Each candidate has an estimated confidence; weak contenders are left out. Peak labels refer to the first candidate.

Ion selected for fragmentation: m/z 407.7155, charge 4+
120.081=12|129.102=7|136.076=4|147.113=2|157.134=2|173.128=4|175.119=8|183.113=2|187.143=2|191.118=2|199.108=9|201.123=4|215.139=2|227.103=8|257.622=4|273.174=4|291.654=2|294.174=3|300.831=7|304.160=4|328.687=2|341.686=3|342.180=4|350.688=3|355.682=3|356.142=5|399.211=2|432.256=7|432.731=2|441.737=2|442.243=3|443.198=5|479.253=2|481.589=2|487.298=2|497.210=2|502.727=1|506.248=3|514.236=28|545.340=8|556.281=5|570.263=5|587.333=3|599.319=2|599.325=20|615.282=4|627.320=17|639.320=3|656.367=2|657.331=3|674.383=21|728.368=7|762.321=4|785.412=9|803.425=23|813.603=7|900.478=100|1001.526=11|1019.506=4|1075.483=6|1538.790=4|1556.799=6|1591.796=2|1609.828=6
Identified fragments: y1 +R 175.12; y2 +E 304.16; y3 +K 432.26; y4 +L 545.34; y4 2+ 273.17; y5 +E 674.38; y6 +E 803.43; y7 +P 900.48; y7 3+ 300.83; y8 +T 1001.53; y12 3+ 481.59; y13 +N 1556.80; b4 399.21; b5 +D 514.24; b5 2+ 257.62; b6 +L 627.32; b7 +T 728.37; y5-H2O 656.37; y5-H2O 2+ 328.69; y6-H2O 785.41; y7-H2O 2+ 441.74; y13-H2O 1538.79; b5-NH3 497.21; b7-H2O 2+ 355.68; a6 599.33; int(LT-CO) 187.14; int(TP) 199.11; int(LT) 215.14; int(PE) 227.10; int(PEE) 356.14; int(RGDL) 442.24; int(NRGD) 443.20
Plausible peptides:
1) ANRGDLTPEELKER (very high, 99%)
Formula: C67H114N22O25
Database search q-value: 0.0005
Order not fixed by the main ion series: R3-G4

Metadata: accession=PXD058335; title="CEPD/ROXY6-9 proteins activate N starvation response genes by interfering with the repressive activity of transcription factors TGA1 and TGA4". Sample source (organism): Arabidopsis thaliana. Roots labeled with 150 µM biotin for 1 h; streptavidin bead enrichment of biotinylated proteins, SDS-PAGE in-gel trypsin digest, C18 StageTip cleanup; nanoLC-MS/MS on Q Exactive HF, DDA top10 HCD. Sample details: strain: Col-0; material: root; treatment: biotin 150 µM, 1 h; extract: streptavidin pull-down of biotinylated proteins. The peptides come from proteins digested with trypsin. Note that the instrument was Q Exactive HF. Multiply charged fragments may be listed at their singly charged m/z, since the data were charge-deconvoluted.